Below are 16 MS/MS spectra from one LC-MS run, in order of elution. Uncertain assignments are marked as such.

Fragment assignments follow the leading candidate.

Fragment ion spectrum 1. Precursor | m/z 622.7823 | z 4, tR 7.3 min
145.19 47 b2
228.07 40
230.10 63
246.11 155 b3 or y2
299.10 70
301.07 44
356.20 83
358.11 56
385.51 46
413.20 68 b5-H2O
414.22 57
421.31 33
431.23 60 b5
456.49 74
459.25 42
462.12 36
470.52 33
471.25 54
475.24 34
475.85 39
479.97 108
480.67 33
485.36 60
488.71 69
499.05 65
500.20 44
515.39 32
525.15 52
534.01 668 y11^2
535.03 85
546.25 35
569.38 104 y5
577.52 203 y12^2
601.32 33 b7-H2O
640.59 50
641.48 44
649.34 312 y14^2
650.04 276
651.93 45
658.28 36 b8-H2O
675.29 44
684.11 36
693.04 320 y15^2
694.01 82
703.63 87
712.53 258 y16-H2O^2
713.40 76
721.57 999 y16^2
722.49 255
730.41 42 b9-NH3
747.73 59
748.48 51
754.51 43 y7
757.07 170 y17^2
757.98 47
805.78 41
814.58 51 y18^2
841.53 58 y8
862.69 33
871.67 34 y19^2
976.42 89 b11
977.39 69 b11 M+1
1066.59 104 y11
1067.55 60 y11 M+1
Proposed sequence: SGTANSTGANDAGSGSSPGASGKGHEAR
Certainty: 99%
Chemical formula: C95H154N36O43; Precursor mass error: +1.2 ppm

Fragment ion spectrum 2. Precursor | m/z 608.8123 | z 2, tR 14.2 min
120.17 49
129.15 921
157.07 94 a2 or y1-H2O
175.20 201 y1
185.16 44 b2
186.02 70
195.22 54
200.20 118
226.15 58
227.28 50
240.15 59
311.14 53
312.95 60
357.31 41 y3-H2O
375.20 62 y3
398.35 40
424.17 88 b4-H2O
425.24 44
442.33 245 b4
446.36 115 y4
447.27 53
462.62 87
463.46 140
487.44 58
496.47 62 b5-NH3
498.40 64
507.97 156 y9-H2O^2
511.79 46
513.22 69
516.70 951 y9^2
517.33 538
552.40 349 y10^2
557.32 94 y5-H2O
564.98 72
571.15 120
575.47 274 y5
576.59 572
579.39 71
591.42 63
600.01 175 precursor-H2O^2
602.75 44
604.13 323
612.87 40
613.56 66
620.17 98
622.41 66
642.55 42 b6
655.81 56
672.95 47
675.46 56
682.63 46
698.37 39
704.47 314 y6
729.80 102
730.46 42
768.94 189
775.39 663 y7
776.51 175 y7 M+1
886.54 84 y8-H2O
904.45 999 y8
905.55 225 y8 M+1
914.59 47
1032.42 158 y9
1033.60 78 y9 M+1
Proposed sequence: LAKEAEEAAER
Certainty: 99%
Chemical formula: C50H85N15O20; Precursor mass error: +0.4 ppm

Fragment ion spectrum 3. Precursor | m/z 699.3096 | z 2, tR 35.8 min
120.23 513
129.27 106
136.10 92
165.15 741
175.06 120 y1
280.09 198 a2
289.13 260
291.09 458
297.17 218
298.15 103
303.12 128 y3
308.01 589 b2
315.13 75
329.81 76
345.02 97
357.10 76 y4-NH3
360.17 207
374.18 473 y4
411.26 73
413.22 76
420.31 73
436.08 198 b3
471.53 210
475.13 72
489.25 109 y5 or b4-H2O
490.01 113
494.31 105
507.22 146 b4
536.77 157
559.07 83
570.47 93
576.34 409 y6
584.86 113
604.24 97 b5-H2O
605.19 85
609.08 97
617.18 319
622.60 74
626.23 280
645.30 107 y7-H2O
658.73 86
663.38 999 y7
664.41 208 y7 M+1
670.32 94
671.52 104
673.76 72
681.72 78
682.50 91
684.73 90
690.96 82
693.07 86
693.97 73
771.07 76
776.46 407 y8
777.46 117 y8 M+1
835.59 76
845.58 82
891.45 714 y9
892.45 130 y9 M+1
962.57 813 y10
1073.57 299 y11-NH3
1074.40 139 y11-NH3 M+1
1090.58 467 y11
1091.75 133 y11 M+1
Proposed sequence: FC[+57.0215]QADLSSDAGAR
Certainty: 99%
Chemical formula: C56H88N18O22S; Precursor mass error: +0.4 ppm

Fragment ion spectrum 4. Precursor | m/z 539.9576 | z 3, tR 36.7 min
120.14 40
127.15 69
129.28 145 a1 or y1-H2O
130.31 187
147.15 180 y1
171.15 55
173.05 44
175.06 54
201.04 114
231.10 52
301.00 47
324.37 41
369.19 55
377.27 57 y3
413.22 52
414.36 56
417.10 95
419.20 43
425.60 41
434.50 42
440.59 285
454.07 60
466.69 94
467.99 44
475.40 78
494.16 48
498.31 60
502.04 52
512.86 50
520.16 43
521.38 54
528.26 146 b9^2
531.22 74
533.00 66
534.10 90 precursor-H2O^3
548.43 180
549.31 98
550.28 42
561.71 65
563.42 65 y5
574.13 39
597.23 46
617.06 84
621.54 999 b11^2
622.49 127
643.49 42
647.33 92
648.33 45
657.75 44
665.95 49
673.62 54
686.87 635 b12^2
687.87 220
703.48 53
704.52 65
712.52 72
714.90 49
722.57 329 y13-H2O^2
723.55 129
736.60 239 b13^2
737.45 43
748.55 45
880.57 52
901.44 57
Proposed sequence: RLAMAQIRDADMVK
Certainty: 90%
Chemical formula: C67H120N22O20S2; Precursor mass error: +1.2 ppm

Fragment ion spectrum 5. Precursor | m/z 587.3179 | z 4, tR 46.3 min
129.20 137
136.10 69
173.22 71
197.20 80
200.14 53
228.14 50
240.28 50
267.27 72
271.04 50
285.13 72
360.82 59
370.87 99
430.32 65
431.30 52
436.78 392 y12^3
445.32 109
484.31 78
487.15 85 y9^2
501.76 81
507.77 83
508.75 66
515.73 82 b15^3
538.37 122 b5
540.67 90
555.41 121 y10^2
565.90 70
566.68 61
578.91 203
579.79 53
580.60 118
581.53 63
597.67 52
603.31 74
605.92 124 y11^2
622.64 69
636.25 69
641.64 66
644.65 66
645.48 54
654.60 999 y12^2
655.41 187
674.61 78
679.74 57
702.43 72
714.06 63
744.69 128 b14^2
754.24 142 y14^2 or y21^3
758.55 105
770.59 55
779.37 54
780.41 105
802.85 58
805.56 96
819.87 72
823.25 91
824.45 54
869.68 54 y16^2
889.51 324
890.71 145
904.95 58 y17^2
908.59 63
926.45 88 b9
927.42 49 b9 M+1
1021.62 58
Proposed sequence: STVHIATESLPTHIGDRVTVGR
Certainty: 99%
Chemical formula: C100H168N32O33; Precursor mass error: -1.1 ppm

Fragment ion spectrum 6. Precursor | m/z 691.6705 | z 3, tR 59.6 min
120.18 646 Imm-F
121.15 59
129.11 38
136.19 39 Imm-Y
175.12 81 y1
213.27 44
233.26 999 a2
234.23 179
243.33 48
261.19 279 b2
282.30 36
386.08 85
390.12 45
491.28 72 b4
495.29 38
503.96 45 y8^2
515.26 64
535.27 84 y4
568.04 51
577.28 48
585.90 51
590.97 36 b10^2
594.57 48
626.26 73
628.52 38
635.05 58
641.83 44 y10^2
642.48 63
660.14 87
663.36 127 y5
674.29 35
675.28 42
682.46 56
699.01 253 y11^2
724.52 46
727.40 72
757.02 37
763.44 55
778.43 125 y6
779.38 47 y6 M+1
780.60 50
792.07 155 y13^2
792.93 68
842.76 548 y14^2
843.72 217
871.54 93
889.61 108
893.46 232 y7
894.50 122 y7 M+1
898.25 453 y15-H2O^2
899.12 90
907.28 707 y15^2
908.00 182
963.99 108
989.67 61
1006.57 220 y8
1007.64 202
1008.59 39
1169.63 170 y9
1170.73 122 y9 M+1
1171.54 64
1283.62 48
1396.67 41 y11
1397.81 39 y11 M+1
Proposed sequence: FLETGENLYIDDKSC[+57.0215]LR
Certainty: 99%
Chemical formula: C90H141N23O31S; Precursor mass error: +0.6 ppm

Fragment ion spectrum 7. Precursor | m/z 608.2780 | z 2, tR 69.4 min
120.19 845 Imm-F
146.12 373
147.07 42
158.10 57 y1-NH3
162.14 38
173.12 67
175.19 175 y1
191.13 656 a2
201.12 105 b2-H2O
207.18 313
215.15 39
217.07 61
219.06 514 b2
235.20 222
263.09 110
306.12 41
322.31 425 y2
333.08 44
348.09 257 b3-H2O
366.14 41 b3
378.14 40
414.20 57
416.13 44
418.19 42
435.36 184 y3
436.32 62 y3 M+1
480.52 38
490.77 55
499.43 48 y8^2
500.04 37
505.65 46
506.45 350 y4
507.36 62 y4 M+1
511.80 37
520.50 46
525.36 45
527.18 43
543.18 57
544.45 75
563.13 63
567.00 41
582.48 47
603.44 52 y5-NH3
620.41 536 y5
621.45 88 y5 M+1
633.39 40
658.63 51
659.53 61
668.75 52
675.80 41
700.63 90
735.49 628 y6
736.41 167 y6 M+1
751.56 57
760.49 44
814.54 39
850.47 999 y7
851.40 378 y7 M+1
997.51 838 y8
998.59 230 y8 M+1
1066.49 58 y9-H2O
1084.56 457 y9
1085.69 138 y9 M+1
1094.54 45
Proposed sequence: MSFDDNALFR
Certainty: 99%
Chemical formula: C53H78N14O17S; Precursor mass error: +2.0 ppm

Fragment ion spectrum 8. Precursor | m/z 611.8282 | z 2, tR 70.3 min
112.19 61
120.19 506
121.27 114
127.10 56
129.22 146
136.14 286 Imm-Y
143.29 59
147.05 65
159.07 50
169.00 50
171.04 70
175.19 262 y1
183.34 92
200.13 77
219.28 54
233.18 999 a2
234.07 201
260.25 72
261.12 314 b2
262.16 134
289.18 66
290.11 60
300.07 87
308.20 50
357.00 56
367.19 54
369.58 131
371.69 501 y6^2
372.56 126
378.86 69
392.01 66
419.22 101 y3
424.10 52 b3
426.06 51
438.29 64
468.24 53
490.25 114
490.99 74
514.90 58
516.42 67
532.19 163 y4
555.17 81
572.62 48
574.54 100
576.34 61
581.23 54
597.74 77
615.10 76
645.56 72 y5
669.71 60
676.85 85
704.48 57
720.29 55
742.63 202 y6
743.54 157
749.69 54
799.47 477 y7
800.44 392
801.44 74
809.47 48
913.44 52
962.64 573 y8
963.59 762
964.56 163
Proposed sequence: FIYGPLLEDR
Certainty: 99%
Chemical formula: C58H87N13O16; Precursor mass error: +2.0 ppm

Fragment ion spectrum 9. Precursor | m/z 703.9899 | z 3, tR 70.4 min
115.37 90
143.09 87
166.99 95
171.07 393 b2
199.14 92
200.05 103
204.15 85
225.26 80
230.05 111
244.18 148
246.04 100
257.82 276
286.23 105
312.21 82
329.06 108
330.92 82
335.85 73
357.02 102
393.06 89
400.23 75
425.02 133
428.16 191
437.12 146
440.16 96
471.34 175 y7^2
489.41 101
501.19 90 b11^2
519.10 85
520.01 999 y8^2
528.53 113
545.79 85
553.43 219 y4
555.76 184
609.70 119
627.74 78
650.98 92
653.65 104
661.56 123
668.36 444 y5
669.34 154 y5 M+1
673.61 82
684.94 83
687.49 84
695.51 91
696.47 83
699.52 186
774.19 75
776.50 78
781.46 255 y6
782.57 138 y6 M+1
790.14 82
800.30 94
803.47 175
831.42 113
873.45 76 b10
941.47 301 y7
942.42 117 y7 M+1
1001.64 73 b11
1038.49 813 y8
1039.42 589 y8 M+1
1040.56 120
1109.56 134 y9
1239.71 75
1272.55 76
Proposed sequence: VAVDAAGSMAQAPC[+57.0215]IDFC[+57.0215]AR
Certainty: 90%
Chemical formula: C87H140N26O29S3; Precursor mass error: +1.8 ppm

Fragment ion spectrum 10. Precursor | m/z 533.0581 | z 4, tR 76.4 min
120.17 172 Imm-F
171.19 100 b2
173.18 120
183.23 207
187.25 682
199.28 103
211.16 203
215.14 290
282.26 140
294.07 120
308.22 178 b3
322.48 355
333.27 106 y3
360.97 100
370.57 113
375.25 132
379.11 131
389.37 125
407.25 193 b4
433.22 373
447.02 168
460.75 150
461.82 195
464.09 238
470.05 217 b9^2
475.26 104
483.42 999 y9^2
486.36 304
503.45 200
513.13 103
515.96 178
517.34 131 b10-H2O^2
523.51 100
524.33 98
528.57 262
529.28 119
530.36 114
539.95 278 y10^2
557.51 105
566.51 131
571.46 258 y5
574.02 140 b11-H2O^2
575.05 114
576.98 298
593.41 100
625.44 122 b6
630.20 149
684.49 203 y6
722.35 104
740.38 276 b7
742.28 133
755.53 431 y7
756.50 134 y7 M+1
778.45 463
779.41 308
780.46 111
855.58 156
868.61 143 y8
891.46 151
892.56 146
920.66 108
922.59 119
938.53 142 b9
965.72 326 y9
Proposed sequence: IGHVFADPTLLPLALTHVSK
Certainty: 99%
Chemical formula: C100H161N25O26; Precursor mass error: -0.5 ppm

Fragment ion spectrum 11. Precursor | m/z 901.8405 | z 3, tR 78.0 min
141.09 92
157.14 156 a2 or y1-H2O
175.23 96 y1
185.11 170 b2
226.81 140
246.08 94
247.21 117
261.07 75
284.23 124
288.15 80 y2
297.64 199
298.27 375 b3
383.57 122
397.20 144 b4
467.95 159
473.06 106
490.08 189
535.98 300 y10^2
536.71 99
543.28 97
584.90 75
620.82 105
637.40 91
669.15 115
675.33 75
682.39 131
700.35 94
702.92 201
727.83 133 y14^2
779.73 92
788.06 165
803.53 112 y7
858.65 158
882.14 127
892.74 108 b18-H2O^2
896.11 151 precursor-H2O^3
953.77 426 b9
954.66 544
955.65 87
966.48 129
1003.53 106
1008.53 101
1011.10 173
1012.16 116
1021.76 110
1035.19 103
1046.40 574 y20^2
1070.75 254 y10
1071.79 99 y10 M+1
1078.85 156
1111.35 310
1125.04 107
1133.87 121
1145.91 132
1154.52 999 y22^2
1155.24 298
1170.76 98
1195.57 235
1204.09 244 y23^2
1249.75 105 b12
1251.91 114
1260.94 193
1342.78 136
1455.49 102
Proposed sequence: ALLVSEALRPQAPEGTPAVTTEALLR
Certainty: 90%
Chemical formula: C119H203N33O38; Precursor mass error: +1.1 ppm

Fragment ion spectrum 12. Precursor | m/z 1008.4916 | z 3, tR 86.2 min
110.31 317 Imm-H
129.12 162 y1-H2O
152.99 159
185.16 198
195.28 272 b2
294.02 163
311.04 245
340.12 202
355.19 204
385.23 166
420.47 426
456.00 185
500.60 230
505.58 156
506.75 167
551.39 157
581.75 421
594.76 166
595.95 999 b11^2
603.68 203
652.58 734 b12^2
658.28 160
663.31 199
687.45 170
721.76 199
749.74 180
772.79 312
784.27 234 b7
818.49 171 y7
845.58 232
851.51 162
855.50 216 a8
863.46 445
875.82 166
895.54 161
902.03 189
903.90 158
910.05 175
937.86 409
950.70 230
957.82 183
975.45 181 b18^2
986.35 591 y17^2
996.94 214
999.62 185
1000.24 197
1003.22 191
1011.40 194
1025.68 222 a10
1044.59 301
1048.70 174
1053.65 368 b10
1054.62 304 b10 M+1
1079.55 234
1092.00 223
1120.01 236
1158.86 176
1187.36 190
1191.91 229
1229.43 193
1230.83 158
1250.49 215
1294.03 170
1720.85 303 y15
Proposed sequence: HGVIDDFVAVHIPENAYAEQWDAEGLK
Certainty: 75%

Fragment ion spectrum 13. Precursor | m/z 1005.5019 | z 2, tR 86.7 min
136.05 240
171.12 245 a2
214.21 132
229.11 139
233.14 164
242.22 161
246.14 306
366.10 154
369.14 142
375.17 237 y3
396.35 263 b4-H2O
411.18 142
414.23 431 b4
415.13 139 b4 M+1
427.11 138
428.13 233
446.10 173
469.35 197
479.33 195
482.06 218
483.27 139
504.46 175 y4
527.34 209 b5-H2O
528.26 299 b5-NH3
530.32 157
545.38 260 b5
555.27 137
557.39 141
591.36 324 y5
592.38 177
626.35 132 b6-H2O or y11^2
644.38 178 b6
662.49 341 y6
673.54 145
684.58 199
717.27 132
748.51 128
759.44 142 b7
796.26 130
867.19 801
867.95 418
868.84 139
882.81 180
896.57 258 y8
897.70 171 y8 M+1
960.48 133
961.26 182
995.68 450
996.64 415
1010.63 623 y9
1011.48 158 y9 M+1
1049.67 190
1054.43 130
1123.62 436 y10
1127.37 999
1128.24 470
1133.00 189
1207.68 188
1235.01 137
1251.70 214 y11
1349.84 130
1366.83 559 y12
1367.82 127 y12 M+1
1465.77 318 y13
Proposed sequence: VVNTMVDQLNSFASEVTR
Certainty: 99%
Chemical formula: C85H140N24O30S; Precursor mass error: +0.2 ppm

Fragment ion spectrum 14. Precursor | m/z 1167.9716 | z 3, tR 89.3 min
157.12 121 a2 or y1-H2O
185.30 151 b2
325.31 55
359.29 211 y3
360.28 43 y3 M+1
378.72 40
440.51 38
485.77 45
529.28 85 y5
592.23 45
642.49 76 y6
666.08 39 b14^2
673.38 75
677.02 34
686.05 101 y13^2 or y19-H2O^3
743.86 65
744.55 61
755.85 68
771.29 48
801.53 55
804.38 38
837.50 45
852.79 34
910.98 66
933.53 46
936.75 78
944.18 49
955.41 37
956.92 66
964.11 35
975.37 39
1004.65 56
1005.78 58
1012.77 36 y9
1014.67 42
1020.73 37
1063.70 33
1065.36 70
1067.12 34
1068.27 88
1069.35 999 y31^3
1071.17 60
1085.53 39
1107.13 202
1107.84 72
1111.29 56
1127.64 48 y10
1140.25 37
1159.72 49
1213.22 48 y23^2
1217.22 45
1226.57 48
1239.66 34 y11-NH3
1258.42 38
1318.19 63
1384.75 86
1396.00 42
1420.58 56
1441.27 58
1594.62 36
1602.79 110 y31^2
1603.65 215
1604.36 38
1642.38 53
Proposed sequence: AIIPGAVISVRPVGVLVMEDDGGEDEKIIAVPSR
Certainty: 90%
Chemical formula: C154H261N41O49S; Precursor mass error: +0.5 ppm

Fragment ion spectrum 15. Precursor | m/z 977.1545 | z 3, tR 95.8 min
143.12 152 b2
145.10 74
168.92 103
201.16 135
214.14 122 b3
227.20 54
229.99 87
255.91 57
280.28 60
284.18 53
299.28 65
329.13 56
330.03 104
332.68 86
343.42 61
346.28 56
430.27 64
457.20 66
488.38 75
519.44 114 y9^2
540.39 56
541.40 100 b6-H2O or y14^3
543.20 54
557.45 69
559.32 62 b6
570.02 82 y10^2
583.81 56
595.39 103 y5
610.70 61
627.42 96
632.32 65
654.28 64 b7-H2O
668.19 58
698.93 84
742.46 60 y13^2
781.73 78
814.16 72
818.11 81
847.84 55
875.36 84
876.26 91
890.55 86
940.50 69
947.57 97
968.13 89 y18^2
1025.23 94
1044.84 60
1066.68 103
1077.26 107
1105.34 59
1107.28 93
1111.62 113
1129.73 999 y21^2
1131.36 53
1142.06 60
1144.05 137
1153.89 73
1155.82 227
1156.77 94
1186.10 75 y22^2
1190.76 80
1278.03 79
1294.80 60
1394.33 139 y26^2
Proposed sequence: AAAESEIPLISAVGHETDTTLIDFASDR
Certainty: 99%
Chemical formula: C126H201N33O47; Precursor mass error: +2.2 ppm

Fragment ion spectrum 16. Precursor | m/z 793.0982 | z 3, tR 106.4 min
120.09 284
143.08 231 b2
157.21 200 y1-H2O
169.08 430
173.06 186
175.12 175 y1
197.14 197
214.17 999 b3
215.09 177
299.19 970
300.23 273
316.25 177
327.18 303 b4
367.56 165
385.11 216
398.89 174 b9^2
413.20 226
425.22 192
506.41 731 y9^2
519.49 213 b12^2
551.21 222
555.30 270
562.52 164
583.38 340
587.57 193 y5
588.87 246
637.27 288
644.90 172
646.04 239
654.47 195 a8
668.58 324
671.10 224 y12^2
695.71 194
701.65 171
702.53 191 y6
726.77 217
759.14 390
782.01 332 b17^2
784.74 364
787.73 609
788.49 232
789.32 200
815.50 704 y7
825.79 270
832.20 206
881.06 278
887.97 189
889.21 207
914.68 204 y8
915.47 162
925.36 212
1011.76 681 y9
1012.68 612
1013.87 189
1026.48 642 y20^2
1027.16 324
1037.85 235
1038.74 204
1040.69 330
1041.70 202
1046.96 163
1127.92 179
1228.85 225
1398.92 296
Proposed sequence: AAAIPGSNNLAGITDPVIDALLDR
Certainty: 90%
Chemical formula: C103H173N29O35; Precursor mass error: +3.3 ppm

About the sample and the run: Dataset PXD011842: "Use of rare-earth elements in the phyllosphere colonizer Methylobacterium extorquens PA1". The sample originates from Methylorubrum extorquens PA1. The sample: strain: PA1; material: bacterial cells. The proteins underwent trypsin digestion. Instrument and fragmentation method: Orbitrap Fusion, HCD. Fragment tolerance: 0.5 m/z.